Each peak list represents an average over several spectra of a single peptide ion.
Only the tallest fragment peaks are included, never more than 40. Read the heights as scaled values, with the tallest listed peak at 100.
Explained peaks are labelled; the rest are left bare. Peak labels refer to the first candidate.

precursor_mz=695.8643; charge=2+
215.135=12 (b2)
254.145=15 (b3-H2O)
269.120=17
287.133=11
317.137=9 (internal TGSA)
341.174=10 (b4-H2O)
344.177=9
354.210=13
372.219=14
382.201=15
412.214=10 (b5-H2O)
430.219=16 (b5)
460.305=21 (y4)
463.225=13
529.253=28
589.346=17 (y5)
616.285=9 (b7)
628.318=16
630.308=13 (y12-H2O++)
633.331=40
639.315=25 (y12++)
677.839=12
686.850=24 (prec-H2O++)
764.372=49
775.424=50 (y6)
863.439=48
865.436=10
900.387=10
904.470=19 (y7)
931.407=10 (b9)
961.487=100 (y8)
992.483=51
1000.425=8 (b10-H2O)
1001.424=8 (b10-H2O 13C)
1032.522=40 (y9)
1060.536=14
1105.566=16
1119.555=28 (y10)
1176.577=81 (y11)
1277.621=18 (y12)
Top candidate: LTGSAGEWESIIK [confident]
Mods: none
Calculated monoisotopic mass: 1389.7140 Da
Stretches of unproven order: S10-K13

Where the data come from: Taxonomy: Zea mays. Precursors were fragmented using CID.